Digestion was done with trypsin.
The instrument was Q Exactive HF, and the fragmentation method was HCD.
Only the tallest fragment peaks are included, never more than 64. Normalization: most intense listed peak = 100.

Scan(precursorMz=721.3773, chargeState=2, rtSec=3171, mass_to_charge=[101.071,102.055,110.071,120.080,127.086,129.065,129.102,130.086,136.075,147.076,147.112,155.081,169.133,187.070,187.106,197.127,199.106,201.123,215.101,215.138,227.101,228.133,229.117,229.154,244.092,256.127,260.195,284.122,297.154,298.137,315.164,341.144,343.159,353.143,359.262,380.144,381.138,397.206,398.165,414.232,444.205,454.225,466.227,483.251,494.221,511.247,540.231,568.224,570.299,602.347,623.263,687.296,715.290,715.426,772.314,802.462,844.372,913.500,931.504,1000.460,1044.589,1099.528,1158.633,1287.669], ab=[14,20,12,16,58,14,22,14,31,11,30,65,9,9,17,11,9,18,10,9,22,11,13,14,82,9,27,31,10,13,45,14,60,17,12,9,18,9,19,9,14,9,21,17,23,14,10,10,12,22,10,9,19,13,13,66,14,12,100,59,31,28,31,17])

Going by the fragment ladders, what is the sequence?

The precursor sits at m/z 721.3773 with charge 2+, so the neutral mass is 1440.740 Da.

The y series is read from the C-terminus and starts from water plus a proton (19.018):
y1 147.112: +128.094 = K
y2 260.195: +113.083 = L/I
y3 359.262: +99.067 = V
y5 602.347: +243.085 = a gap that may be D + Q, or E + N, or G + W (this step gives no order)
y6 715.426: +113.079 = L/I
y7 802.462: +87.036 = S
y8 931.504: +129.042 = E
y9 1044.589: +113.085 = L/I
y10 1158.633: +114.044 = N
y11 1287.669: +129.036 = E
Taking the last y ion from MH+ leaves 154.08 = a gap that may be G + P (this step gives no order)

Reading from the N-terminal end, the b series starts at a proton (1.007):
b2 155.081: +154.074 = a gap that may be G + P (this step gives no order)
b3 284.122: +129.041 = E
b4 398.165: +114.043 = N
b5 511.247: +113.082 = L/I

Sequence with mass gaps: [gap 154.074]ENLESL[gap 243.085]VLK. Any L could be I.

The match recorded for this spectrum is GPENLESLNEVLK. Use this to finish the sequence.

GP accounts for the 154.074 gap (calc. 154.074).
NE accounts for the 243.085 gap (calc. 243.086).
The whole peptide comes to 1440.746 Da, against 1440.740 measured.

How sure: high, 99%
Annotated peaks:
102.055 Imm-E
127.086 a2
129.102 y1-H2O
130.086 y1-NH3
147.112 y1
155.081 b2
199.106 int. PE-CO
201.123 int. SL
227.101 int. PE
228.133 int. NL
229.117 int. EV
244.092 int. EN
256.127 a3
260.195 y2
284.122 b3
297.154 int. SLN-H2O
315.164 int. SLN
341.144 int. PEN
343.159 int. NEV
359.262 y3
381.138 b4-NH3
398.165 b4
444.205 int. NLES
454.225 int. PENL
483.251 a5
494.221 b5-NH3
511.247 b5
602.347 y5
623.263 b6-NH3
715.426 y6
802.462 y7
913.500 y8-H2O
931.504 y8
1044.589 y9
1158.633 y10
1287.669 y11